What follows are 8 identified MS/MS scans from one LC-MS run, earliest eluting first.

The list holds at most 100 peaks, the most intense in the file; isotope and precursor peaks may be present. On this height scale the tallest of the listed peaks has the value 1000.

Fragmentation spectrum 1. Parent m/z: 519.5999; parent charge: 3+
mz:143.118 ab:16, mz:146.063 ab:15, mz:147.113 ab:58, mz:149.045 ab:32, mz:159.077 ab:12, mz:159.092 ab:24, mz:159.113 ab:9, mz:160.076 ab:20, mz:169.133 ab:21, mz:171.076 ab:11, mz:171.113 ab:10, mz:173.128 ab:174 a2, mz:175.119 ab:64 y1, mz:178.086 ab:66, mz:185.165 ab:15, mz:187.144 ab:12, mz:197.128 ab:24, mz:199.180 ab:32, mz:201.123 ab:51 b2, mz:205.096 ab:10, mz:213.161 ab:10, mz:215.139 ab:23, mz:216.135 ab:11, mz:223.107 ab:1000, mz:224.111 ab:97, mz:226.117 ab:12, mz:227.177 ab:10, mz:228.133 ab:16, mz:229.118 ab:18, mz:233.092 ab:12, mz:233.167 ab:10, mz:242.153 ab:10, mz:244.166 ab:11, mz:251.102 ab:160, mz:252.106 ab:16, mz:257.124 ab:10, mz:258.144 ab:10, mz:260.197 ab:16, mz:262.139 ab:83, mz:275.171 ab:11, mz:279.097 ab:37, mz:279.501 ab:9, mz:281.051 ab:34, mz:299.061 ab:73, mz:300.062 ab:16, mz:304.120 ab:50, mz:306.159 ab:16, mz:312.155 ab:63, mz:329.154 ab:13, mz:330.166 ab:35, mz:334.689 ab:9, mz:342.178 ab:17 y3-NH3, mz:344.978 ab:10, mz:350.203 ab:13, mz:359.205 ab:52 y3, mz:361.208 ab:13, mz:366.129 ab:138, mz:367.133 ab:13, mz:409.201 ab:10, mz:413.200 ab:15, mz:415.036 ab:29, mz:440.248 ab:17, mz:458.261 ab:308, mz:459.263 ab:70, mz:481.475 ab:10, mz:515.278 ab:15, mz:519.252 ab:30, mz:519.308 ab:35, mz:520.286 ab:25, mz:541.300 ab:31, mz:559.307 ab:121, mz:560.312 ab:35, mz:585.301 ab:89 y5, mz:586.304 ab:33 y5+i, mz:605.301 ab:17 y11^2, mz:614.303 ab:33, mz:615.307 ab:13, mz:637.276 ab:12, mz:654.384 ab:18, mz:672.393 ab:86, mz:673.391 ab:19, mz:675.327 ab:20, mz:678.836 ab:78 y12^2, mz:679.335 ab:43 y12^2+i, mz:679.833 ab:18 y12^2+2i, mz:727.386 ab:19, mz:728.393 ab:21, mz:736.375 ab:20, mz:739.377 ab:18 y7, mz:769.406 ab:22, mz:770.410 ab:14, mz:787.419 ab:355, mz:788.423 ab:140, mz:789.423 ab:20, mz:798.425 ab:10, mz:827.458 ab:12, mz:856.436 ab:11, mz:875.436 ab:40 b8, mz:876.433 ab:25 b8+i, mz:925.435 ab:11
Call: SLFNRAEGPPEPSR
Confidence: highly likely, 90%
Not ruled out: -
Formula: C67H105N21O22; Monoisotopic mass: 1555.7743 Da; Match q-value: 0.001; Species: Bos taurus; Observed mass: 1555.778 Da; Order not shown by the fragments: S1-L2, N4-E7, P10-E11, P12-S13

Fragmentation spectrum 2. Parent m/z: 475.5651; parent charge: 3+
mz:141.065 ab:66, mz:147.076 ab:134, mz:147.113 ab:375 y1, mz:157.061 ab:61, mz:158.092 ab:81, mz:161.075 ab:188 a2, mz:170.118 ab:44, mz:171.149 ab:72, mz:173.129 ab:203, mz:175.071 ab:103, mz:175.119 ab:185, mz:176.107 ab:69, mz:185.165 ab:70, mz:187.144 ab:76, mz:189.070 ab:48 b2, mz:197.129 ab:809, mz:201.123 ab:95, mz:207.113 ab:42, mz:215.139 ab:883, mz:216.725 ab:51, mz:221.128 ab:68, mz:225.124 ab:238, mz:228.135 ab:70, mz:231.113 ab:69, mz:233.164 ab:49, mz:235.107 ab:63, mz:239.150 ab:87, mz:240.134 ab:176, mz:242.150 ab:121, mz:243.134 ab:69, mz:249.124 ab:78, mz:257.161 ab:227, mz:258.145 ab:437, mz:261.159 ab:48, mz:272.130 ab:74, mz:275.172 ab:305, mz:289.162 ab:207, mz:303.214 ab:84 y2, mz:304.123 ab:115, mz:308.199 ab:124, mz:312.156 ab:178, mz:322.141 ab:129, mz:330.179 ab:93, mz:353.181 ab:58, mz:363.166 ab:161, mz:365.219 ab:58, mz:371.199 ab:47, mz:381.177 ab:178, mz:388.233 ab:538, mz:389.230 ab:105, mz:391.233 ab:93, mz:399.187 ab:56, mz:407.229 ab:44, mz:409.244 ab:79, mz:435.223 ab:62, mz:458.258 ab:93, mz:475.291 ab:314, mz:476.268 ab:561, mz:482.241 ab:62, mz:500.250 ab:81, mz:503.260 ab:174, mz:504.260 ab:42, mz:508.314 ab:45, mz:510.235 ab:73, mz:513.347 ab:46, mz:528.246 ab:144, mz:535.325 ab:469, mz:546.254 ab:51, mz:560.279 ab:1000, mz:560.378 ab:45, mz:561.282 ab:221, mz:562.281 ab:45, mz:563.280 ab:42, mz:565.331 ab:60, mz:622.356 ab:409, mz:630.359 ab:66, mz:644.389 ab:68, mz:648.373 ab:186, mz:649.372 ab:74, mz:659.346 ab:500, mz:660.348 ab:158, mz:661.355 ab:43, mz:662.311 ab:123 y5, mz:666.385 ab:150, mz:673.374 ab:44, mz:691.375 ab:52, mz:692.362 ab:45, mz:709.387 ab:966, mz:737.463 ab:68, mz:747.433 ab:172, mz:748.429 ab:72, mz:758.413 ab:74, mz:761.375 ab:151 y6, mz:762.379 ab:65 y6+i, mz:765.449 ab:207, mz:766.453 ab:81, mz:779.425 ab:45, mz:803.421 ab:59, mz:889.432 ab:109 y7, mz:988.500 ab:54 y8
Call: GMFTVQVDEDRK
Confidence: highly likely, 90%
Not ruled out: -
Formula: C60H97N17O21S; Monoisotopic mass: 1423.6766 Da; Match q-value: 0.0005; Species: Bos taurus; Observed mass: 1423.673 Da; Order not shown by the fragments: G1-M2, F3-T4, D8-D10

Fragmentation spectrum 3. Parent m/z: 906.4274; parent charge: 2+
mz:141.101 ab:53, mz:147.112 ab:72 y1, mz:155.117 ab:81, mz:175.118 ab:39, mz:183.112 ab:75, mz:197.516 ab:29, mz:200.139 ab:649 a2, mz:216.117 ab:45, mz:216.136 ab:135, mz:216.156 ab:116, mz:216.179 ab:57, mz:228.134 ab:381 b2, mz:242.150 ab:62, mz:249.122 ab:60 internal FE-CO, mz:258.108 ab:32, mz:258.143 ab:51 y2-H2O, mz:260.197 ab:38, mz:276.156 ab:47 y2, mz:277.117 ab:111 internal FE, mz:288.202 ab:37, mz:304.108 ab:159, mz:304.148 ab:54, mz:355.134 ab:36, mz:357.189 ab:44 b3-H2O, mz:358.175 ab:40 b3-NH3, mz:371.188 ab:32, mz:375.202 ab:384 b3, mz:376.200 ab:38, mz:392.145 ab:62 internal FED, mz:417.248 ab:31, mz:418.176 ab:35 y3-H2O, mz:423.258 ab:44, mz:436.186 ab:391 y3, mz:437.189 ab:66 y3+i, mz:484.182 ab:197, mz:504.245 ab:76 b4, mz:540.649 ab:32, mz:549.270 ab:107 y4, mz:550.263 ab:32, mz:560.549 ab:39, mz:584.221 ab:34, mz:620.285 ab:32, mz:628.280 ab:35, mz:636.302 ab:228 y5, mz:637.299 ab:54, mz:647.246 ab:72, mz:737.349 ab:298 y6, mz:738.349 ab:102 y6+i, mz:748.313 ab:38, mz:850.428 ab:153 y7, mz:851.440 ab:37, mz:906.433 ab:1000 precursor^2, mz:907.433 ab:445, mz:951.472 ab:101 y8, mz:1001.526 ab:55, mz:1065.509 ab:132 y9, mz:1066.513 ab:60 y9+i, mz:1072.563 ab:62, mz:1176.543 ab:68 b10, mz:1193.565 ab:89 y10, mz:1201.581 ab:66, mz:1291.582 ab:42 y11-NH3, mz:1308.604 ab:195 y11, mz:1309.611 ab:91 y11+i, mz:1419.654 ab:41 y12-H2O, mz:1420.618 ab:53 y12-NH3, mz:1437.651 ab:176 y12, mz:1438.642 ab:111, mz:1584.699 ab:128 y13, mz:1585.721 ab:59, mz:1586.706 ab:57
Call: NLFEDQNTLTSIC[Carbamidomethyl]EK
Confidence: almost certain, 99%
Not ruled out: -
Formula: C76H122N20O29S; Monoisotopic mass: 1810.8407 Da; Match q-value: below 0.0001; Species: Bos taurus; Observed mass: 1810.840 Da; Order not shown by the fragments: N1-L2

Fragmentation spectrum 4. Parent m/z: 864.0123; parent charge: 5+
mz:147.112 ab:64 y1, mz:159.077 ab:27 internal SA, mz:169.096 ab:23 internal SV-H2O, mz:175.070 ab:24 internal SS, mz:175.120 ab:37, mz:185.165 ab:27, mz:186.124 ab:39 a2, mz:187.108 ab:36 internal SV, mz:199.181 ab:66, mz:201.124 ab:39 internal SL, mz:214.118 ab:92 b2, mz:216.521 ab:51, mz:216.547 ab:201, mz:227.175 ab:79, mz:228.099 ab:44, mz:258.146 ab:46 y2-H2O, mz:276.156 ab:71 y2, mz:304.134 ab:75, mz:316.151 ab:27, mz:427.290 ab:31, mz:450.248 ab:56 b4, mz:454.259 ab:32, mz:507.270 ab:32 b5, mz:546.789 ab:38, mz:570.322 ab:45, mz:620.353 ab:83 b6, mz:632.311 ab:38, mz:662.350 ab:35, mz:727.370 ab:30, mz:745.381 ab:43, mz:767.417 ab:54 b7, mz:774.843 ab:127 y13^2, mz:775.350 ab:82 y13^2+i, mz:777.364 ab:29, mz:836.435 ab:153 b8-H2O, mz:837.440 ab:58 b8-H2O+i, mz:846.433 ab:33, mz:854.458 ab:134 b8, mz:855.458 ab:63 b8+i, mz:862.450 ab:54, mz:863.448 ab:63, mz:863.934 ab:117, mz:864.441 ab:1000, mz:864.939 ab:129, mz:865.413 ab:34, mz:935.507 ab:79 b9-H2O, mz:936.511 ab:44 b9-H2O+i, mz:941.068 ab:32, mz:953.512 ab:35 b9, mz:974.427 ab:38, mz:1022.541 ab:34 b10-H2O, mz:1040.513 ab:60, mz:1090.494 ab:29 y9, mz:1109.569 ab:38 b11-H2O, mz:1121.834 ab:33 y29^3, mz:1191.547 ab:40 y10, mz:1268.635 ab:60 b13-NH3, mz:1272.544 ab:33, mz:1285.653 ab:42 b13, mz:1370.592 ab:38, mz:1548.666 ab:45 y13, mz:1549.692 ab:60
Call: VNVHGIFSVSSASLVEVHKFEENEEPMETDQNAKEEEK
Confidence: highly likely, 90%
Not ruled out: -
Formula: C185H287N49O68S; Monoisotopic mass: 4315.0227 Da; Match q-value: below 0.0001; Species: Bos taurus; Observed mass: 4315.025 Da; Order not shown by the fragments: V1-N2, V3-H4, S10-S13, L14-E25, P26-E28, D30-E36

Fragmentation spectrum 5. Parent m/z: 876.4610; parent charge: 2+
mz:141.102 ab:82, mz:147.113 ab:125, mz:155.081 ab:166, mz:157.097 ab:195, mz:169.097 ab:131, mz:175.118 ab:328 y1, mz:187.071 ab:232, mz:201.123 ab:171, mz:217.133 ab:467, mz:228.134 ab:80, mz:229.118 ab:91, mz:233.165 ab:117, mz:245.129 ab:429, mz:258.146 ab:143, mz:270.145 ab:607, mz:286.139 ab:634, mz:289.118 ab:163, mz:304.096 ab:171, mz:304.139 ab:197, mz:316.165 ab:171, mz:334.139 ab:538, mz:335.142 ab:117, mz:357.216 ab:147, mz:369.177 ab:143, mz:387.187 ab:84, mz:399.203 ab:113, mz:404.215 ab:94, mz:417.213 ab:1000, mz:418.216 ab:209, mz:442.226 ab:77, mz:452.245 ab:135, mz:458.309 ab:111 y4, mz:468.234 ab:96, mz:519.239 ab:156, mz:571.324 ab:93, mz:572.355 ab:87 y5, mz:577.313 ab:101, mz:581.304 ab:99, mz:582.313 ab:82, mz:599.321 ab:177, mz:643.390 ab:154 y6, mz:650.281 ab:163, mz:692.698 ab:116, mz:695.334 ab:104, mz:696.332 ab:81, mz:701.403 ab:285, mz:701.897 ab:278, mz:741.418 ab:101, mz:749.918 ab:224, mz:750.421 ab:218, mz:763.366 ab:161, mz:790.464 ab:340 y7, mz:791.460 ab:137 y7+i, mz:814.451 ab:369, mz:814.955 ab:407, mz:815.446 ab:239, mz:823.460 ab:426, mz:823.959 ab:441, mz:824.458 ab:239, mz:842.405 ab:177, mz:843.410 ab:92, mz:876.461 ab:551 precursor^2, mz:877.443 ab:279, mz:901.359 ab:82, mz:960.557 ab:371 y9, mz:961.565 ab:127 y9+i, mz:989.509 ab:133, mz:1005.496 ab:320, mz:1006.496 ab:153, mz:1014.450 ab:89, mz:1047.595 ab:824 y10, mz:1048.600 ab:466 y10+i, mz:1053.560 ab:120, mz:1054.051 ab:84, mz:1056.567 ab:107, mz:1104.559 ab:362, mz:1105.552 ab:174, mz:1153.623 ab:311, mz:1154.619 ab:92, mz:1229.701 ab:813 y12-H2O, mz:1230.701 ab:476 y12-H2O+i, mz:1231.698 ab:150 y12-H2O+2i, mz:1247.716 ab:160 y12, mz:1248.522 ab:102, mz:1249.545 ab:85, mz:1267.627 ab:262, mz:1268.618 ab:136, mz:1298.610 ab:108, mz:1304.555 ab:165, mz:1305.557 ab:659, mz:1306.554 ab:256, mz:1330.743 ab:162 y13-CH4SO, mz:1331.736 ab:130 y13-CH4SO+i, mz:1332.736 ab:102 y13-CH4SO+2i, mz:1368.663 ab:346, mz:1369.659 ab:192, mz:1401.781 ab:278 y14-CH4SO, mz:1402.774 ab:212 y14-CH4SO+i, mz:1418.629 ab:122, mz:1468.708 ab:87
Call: [Acetyl]-FPAM[Oxidation]SLSGLFANAVLR
Confidence: almost certain, 99%
Not ruled out: -
Formula: C80H126N20O22S; Monoisotopic mass: 1750.9076 Da; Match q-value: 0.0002; Observed mass: 1750.907 Da; Order not shown by the fragments: F1-M4, S5-L6, G8-L9, A13-L15
Probable co-eluting peptide: VGEVTYVELLMDAEGK, charge 2, m/z 876.94; its peaks: y1 147.113, b2 157.097, b3 286.139, y4 404.215, y5 519.239, y6 650.281, y7 763.366, y9 1005.496, y10 1104.559, y11 1267.627

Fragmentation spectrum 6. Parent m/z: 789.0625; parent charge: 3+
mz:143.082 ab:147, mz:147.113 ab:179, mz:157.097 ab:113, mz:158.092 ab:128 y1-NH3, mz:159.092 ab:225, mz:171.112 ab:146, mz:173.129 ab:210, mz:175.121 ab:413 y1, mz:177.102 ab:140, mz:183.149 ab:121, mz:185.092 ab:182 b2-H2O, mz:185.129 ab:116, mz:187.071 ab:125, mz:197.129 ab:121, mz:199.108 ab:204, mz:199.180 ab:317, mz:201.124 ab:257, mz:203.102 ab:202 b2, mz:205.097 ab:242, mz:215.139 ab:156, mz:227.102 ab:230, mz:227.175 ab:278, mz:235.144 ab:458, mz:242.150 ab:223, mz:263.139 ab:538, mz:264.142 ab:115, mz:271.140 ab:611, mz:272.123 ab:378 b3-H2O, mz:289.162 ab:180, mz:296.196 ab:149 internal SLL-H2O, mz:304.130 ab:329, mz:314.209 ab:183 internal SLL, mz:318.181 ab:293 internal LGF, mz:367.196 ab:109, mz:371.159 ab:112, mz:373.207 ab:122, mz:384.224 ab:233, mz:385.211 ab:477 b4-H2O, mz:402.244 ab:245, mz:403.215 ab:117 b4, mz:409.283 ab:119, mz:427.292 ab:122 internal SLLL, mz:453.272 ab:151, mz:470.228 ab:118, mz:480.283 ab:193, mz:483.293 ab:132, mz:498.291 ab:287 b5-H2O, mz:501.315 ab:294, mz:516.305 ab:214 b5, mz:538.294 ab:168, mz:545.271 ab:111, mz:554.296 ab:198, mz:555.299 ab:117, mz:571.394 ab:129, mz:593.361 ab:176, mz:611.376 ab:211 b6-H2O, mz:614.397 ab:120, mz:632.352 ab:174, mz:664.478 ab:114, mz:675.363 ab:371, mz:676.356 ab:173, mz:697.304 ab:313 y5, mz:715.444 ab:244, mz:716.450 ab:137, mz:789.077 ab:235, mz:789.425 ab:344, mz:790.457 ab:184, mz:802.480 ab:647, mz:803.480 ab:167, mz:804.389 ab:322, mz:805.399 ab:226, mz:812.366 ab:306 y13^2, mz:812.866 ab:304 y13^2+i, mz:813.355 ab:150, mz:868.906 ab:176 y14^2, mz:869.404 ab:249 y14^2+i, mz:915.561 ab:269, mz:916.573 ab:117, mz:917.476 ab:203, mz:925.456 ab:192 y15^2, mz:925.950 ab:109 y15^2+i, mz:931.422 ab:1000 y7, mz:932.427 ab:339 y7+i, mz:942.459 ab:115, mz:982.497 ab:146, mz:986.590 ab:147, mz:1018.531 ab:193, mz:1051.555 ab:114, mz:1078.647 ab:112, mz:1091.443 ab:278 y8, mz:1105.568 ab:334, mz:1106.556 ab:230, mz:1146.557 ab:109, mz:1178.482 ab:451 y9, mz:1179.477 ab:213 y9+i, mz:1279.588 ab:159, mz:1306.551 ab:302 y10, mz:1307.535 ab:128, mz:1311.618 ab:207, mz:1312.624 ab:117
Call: TTSLLLLGFLQSC[Carbamidomethyl]PHSC[Carbamidomethyl]FQR
Confidence: almost certain, 99%
Not ruled out: -
Formula: C104H165N29O30S2; Monoisotopic mass: 2364.1719 Da; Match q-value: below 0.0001; Species: Bos taurus; Observed mass: 2364.166 Da; Order not shown by the fragments: S3-L4, G8-L10, P14-H15, S16-Q19
Probable co-eluting peptide: KPLVIIAEDVDGEALSTLVLNR, charge 3, m/z 789.12; its peaks: y2 289.162, y3 402.244, y4 501.315, y5 614.397, b6 664.478, y6 715.444, y7 802.480, y8 915.561, b10 1078.647

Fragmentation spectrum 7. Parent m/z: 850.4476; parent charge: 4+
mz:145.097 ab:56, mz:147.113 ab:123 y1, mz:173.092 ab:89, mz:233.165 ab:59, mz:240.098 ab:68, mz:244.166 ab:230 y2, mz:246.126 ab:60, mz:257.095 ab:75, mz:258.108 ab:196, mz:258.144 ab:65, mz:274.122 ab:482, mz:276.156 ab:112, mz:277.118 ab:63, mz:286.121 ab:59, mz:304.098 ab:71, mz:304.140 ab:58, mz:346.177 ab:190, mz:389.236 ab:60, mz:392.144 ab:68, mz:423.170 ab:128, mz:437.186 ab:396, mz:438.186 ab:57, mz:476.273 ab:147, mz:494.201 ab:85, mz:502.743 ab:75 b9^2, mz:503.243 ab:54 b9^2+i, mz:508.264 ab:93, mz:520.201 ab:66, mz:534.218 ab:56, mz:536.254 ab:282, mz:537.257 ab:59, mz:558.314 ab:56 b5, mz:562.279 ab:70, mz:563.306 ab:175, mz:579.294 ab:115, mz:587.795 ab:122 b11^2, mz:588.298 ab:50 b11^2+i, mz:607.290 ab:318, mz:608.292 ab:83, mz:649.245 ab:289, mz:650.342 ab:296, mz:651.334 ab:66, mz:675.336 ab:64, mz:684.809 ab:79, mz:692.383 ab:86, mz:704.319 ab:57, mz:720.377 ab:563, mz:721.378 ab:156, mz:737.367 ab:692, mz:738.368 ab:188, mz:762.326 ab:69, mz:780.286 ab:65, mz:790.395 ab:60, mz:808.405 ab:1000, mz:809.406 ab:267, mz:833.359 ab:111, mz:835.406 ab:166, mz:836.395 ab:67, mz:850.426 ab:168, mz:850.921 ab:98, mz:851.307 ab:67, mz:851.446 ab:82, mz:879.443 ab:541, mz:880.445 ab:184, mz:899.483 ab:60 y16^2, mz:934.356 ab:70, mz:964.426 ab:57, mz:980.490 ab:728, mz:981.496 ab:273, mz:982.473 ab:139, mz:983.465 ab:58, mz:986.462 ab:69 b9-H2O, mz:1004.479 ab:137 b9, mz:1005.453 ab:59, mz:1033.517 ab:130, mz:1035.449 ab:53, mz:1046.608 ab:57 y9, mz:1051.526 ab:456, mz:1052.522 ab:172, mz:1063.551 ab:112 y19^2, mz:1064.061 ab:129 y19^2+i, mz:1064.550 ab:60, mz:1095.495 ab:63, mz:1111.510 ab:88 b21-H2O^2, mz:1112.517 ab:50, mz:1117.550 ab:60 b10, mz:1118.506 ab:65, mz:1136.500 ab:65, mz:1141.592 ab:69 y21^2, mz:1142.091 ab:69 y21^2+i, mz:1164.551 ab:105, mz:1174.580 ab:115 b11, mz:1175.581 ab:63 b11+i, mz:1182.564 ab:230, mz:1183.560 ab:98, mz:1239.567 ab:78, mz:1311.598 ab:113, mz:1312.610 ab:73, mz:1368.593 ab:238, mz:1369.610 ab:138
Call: GHHILSETELGVNDVDTDVAHITFTLIQVPK
Confidence: highly likely, 90%
Not ruled out: -
Formula: C151H240N40O49; Monoisotopic mass: 3397.7518 Da; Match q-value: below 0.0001; Species: Bos taurus; Observed mass: 3397.761 Da; Order not shown by the fragments: G1-L5, S6-E9, N13-V15, D16-I22, T23-V29
Probable co-eluting peptide: LC[Carbamidomethyl]YVALDFEQEMATAASSSSLEK, charge 3, m/z 850.73; its peaks: b2 274.122, y2 276.156, y3 389.236, b3 437.186, y4 476.273, b4 536.254, b5 607.290, b6 720.377, y7 737.367, y8 808.405, y9 879.443, y10 980.490, y11 1051.526, y12 1182.564, b10 1239.567, y13 1311.598

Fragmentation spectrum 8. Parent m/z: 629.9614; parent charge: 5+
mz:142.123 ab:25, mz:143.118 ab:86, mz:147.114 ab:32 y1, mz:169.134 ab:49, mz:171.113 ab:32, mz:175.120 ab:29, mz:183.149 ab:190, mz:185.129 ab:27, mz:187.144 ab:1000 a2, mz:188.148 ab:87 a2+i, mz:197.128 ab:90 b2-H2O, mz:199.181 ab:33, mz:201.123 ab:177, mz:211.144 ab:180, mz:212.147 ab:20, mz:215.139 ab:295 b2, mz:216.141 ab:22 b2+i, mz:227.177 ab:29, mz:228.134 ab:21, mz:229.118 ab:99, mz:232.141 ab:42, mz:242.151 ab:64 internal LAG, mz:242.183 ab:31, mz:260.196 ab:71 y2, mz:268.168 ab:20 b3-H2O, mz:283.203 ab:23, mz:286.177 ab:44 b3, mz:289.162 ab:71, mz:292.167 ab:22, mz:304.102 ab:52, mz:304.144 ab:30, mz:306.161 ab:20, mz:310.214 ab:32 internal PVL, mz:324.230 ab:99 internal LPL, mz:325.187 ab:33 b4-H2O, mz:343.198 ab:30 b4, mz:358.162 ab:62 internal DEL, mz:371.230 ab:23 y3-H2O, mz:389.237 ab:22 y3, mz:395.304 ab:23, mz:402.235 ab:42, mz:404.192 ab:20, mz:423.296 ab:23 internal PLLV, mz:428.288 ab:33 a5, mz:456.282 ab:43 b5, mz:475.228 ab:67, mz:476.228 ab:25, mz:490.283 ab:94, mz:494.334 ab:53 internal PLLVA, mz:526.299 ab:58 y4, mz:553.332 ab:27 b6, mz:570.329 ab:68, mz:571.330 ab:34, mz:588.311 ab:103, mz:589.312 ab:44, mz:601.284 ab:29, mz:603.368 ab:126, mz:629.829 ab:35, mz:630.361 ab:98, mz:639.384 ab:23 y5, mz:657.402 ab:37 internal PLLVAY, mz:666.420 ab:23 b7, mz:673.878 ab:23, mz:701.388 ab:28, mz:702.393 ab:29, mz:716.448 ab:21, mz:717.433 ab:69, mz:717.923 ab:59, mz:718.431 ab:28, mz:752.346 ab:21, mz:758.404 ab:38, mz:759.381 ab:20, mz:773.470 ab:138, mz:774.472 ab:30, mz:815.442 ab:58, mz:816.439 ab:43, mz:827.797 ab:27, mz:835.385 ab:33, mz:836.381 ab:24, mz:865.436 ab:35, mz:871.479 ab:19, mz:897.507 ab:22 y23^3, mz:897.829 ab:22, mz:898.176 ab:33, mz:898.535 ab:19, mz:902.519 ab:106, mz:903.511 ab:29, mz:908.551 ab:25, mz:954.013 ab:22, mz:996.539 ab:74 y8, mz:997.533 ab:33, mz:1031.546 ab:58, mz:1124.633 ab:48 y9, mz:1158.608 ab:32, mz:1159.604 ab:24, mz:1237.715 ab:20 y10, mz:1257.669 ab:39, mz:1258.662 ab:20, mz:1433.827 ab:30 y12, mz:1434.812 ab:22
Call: TLAGLPLLVAYKEDEVPVLKDELIHELK
Confidence: almost certain, 99%
Not ruled out: -
Formula: C146H241N33O43; Monoisotopic mass: 3144.7686 Da; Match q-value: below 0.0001; Species: Bos taurus; Observed mass: 3144.771 Da; Order not shown by the fragments: T1-L2, L8-V16, P17-V18, D21-L23
Probable co-eluting peptide: GGHPPAIQSLLNLLADNR, charge 3, m/z 629.35; its peaks: y1 175.120, y2 289.162, y3 404.192, y4 475.228, y5 588.311, y7 815.442

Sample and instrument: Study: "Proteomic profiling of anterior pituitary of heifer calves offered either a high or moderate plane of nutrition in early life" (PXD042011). Species: Bos taurus. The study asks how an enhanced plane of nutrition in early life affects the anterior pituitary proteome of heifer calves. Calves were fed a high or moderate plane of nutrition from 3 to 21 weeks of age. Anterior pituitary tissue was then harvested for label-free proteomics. Sample details: material: anterior pituitary; time: 21 weeks of age. The proteins had been digested by trypsin. Note that the data were acquired on Q Exactive HF with HCD fragmentation.